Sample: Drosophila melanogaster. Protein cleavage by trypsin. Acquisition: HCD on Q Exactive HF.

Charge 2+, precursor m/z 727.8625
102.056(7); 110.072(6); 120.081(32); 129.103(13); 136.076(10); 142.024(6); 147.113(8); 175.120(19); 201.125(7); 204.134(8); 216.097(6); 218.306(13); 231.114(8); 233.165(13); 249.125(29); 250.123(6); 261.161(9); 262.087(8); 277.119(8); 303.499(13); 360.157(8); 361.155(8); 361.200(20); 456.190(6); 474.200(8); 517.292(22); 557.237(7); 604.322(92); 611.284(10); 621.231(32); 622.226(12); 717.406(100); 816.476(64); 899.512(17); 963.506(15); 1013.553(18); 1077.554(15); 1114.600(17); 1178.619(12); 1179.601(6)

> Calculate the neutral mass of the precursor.
Subtract 1.00728 from the m/z and multiply the result by 2: 1453.710 Da.

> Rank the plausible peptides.
EFTNM[Oxidation]VISGVWR
Match probability: 0.99
Runners-up: none in contention

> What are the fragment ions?
| m/z | ion |
|---|---|
| 175.120 | y1 |
| 361.200 | y2 |
| 517.292 | y4 |
| 604.322 | y5 |
| 717.406 | y6 |
| 816.476 | y7 |
| 963.506 | y8 |
| 1077.554 | y9 |
| 277.119 | b2 |
| 899.512 | y8-CH4SO |
| 1013.553 | y9-CH4SO |
| 1114.600 | y10-CH4SO |
| 360.157 | b3-H2O |
| 474.200 | b4-H2O |
| 621.231 | b5-H2O |
| 622.226 | b5-NH3 |
| 102.056 | a1 |
| 249.125 | a2 |
| 201.125 | int IS |
| 216.097 | int TN |
| 262.087 | int NM[Oxidation] |
| 361.155 | int NM[Oxidation]V |
| 120.081 | imm F |

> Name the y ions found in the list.
y1, y2, y4, y5, y6, y7, y8 and y9.

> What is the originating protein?
Glucose-6-phosphate isomerase (Pgi, P52029), residues 136 to 147.

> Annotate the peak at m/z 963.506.
The signal at m/z 963.506 corresponds to y8, namely the last 8 residues (MVISGVWR), charge 1+.

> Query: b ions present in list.
b2.